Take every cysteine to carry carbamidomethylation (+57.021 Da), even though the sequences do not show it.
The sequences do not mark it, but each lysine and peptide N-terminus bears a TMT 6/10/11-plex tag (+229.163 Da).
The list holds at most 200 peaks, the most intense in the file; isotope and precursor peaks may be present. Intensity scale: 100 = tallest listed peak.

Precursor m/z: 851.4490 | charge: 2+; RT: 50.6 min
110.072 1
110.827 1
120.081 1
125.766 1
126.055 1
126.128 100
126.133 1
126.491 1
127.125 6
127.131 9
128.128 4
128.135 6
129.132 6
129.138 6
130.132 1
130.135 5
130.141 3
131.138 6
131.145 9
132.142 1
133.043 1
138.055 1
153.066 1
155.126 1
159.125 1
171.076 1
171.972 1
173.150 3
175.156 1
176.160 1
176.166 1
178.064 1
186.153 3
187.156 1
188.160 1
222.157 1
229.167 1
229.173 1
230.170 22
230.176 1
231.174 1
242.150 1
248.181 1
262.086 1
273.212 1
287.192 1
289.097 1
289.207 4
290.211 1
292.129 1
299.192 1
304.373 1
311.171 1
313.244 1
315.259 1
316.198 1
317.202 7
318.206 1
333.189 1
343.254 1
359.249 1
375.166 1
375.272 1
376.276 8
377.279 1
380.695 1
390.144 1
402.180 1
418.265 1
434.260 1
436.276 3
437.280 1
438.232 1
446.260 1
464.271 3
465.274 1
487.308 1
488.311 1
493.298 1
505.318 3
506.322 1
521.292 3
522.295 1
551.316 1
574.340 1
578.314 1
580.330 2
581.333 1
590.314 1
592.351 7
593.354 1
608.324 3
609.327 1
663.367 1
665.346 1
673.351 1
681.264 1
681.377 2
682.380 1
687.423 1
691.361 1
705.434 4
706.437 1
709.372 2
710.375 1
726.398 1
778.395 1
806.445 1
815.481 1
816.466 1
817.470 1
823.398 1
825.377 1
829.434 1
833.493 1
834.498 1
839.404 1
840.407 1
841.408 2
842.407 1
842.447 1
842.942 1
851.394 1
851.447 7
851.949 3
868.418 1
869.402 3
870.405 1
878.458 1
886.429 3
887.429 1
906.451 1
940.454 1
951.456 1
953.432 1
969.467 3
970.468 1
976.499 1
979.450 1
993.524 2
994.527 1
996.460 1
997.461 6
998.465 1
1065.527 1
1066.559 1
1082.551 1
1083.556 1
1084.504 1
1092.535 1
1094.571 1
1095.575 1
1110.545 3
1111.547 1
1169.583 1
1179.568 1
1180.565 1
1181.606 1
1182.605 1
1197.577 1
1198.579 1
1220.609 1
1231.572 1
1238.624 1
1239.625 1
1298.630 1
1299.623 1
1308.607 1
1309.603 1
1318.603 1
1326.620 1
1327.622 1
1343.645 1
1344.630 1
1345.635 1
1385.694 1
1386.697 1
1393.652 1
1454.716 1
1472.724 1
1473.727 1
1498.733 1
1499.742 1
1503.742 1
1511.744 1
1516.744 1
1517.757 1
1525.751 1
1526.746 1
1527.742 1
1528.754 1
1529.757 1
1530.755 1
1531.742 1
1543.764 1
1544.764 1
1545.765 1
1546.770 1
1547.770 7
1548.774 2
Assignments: y1 (376.276), y2 (505.318), y3 (592.351), y4 (705.434), y5 (833.493), y6 (993.524), y7 (1094.571), y8 (1181.606), y9 (1238.624), y10 (1385.694), b1 (317.202), b2 (464.271), b3 (521.292), b4 (608.324), b5 (709.372), b6 (869.402), b7 (997.461), b8 (1110.545), b9 (1197.577), b10 (1326.620), y1-NH3 (359.249), y2-H2O (487.308), y3-H2O (574.340), y4-H2O (687.423), y5-H2O (815.481), y5-NH3 (816.466), y6-NH3 (976.499), y9-H2O (1220.609), b2-H2O (446.260), b4-H2O (590.314), b5-H2O (691.361), b7-H2O (979.450), b8-H2O (1092.535), b9-H2O (1179.568), b10-H2O (1308.607), a1 (289.207), a2 (436.276), a3 (493.298), a4 (580.330), a5 (681.377), a6 (841.408), a7 (969.467), a8 (1082.551), a9 (1169.583), a10 (1298.630), precursor-H2O++ (842.447), precursor++ (851.447), int QL (242.150), int TC (262.086), int CQ (289.097), int FGS (292.129), int TCQ (390.144), int CQL (402.180), immonium F (120.081), immonium C(cam) (133.043), intact tag (230.170), reporter ion (126.128), reporter ion (126.133), reporter ion (127.125), reporter ion (127.131), reporter ion (128.128), reporter ion (128.135), reporter ion (129.132), reporter ion (129.138), reporter ion (130.132), reporter ion (130.135), reporter ion (130.141), reporter ion (131.138), reporter ion (131.145), reporter ion isotope (132.142), intact tag isotope (231.174), a1 isotope (290.211), b1 isotope (318.206), y1 isotope (377.279), a2 isotope (437.280), b2 isotope (465.274), y2-H2O isotope (488.311), y2 isotope (506.322), b3 isotope (522.295), a4 isotope (581.333), y3 isotope (593.354), b4 isotope (609.327), a5 isotope (682.380), y4 isotope (706.437), b5 isotope (710.375), y5-NH3 isotope (817.470), y5 isotope (834.498), a6 isotope (842.407), precursor-H2O++ isotope (842.942), precursor++ isotope (851.949), b6 isotope (870.405), a7 isotope (970.468), y6 isotope (994.527), b7 isotope (998.465), a8 isotope (1083.556), y7 isotope (1095.575), b8 isotope (1111.547), b9-H2O isotope (1180.565), y8 isotope (1182.605), b9 isotope (1198.579), y9 isotope (1239.625), a10 isotope (1299.623), b10-H2O isotope (1309.603), b10 isotope (1327.622), y10 isotope (1386.697)
Proposed peptide: SFGSTCQLSEK - 99%
Intensity explained: 85% | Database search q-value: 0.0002 | From protein: DNA topoisomerase 2-alpha (TOP2A, P11388) | Position in protein: 387-397 | Protein's organism: Homo sapiens | Measured neutral mass: 1700.883 Da

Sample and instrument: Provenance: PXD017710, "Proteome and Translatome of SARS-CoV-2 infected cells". The sample was taken from Homo sapiens. Recorded for this sample: run type: fraction series; material: cells; fraction: 5. Cleavage enzyme: trypsin. Fragmentation by HCD; spectra measured on Q Exactive HF.